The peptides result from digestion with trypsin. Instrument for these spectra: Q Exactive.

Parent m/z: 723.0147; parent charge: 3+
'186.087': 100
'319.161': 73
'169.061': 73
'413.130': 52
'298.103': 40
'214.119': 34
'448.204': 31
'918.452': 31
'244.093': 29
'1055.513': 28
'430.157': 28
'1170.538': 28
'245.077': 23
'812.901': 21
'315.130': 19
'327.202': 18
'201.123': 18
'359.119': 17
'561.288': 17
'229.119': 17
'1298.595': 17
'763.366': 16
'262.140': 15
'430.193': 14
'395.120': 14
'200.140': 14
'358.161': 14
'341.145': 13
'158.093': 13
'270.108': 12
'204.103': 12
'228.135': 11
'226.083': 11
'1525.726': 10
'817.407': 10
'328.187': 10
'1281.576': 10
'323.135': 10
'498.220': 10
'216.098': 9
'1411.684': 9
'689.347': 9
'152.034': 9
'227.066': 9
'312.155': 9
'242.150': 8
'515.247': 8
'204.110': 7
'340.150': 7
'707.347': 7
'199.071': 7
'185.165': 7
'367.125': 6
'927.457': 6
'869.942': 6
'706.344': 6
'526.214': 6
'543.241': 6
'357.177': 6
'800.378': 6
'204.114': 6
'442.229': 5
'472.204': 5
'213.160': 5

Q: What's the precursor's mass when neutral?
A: Neutral mass = 3 × (m/z − 1.00728) = 2166.022 Da.

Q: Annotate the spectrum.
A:
  262.140 y2
  319.161 y3
  448.204 y4
  561.288 y5
  689.347 y6
  817.407 y7
  918.452 y8
  1055.513 y9
  1170.538 y10
  1298.595 y11
  1411.684 y12
  706.344 y12^2
  1525.726 y13
  763.366 y13^2
  812.901 y14^2
  186.087 b2
  315.130 b3
  430.157 b4
  543.241 b5
  430.193 y4-H2O
  800.378 y7-NH3
  1281.576 y11-NH3
  169.061 b2-NH3
  298.103 b3-NH3
  413.130 b4-NH3
  526.214 b5-NH3
  158.093 a2
  515.247 a5
  185.165 IV-CO internal
  200.140 NL-CO internal
  201.123 DI-CO internal
  213.160 IV internal
  214.119 VN internal
  216.098 NE-CO internal
  226.083 NE-H2O internal
  227.066 ED-H2O internal
  228.135 NL internal
  229.119 DI internal
  242.150 LQ internal
  244.093 NE internal
  245.077 ED internal
  327.202 IVN internal
  328.187 DIV internal
  340.150 EDI-H2O internal
  357.177 LQD internal
  358.161 EDI internal
  359.119 NED internal
  442.229 DIVN internal
  472.204 NEDI internal

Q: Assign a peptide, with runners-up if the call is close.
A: ANEDIVNLQDHTQQLEGDK (secure, 99%)